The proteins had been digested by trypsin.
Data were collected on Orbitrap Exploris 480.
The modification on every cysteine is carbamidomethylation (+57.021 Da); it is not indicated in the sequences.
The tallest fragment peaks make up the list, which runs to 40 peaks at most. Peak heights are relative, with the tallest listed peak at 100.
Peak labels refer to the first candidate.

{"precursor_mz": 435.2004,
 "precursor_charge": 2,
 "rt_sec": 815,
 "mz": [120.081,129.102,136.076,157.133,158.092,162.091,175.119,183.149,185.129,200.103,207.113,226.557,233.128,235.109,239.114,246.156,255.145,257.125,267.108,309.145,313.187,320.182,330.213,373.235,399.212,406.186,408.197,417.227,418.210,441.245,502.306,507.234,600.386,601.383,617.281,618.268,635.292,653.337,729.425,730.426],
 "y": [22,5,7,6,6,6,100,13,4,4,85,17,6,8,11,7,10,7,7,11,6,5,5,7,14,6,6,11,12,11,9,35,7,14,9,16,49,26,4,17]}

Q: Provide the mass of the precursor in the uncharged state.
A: From (m/z − 1.00728) × 2 we get 868.386 Da.

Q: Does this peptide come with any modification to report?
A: No modification to report.

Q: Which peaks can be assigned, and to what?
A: 175.119 -> y1 +R, 246.156 -> y2 +A, 406.186 -> y3 +C, 507.234 -> y4 +T, 635.292 -> y5 +Q, 235.109 -> b2 +SF, 158.092 -> y1-NH3, 617.281 -> y5-H2O, 618.268 -> y5-NH3, 309.145 -> y5-H2O++, 207.113 -> a2, 120.081 -> Imm-F

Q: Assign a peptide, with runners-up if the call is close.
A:
* SFQTCAR	0.99

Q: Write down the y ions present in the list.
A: y1, y2, y3, y4 and y5.

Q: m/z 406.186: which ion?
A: Peak at m/z 406.186, assigned y3: the last 3 residues (CAR), charge 1+.

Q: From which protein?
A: xylan 1,4-beta-xylosidase (DAEQUDRAFT_498445, A0A165MJ18, Daedalea quercina), residues 232 to 238 (shared; other genes: 2).